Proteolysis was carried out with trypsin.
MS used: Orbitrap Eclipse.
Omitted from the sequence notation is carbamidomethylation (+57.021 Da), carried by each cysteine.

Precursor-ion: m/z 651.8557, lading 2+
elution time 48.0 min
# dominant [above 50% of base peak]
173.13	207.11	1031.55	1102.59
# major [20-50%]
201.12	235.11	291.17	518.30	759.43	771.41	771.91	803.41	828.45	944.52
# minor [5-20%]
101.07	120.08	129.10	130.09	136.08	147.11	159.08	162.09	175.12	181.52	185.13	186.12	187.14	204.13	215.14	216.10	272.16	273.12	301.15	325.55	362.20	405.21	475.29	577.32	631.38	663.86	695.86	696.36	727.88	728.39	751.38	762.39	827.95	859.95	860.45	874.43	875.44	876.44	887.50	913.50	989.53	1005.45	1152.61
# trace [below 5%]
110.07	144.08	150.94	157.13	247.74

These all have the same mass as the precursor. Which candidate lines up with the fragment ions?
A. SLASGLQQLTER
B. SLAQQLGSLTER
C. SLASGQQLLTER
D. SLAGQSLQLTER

The answer is C, SLASGQQLLTER. The counts of b and y ions that match are 9 for A, 7 for B, 11 for C and 8 for D.

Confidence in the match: 0.99
Marked peaks: a2 at 173.13 | y9 at 1031.55 | y10 at 1102.59 | b2 at 201.12 | y8 at 944.52 | y4 at 518.30 | y6 at 759.43 | y5 at 631.38 | y1 at 175.12 | y3 at 405.21 | y7 at 887.50 | b3 at 272.16 | immonium Q at 101.07 | SGQ internal at 273.12 | ASG internal at 216.10